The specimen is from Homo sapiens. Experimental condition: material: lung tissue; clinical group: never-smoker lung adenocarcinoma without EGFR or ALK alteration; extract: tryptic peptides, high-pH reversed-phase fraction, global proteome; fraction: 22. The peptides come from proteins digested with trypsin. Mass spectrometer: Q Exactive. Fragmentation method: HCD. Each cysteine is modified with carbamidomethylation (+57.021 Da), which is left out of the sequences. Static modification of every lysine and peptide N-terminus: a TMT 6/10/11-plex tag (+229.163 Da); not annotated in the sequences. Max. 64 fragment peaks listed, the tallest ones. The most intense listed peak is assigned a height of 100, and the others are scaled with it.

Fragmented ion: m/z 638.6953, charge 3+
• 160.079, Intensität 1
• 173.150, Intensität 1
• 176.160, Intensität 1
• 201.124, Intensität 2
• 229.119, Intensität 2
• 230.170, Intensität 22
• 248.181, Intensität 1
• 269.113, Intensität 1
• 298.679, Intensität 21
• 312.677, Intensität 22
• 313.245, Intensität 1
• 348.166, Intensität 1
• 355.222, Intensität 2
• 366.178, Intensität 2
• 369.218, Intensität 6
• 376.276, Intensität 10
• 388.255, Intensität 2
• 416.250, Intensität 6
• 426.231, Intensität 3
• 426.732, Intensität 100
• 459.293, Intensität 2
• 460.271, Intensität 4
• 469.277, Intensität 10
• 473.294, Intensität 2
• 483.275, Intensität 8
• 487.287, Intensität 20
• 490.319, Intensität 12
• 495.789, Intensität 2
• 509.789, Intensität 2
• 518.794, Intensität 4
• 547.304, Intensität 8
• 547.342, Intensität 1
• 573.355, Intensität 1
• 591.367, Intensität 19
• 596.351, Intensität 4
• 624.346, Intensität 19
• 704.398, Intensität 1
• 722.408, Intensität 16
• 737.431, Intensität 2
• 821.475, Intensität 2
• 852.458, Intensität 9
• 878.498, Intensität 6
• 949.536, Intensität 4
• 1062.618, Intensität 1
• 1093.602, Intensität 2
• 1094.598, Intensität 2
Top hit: WAHLDIAGVMTNK (high, 99%)
Molecular formula: C81[13C]8H142N20[15N]2O22S | Calculated monoisotopic mass: 1913.0599 Da | Error: +2.2 ppm | Explained intensity: 89% | Protein's organism: Homo sapiens | Observed mass: 1913.064 Da
What each peak is: y1 (376.276) | y2 (490.319) | y3 (591.367) | y4 (722.408) | y5 (821.475) | y6 (878.498) | y7 (949.536) | y8 (1062.618) | b1 (416.250) | b2 (487.287) | b3 (624.346) | b3(2+) (312.677) | b4 (737.431) | b4(2+) (369.218) | b5 (852.458) | b5(2+) (426.732) | b6(2+) (483.275) | b7(2+) (518.794) | b8 (1093.602) | b8(2+) (547.304) | y2-NH3 (473.294) | y3-H2O (573.355) | y4-H2O (704.398) | b2-H2O (469.277) | b7-H2O(2+) (509.789) | a1 (388.255) | a2 (459.293) | a3 (596.351) | int LD-CO (201.124) | int LD (229.119) | int HLD (366.178) | tag ion (230.170) | b8 iso1 (1094.598)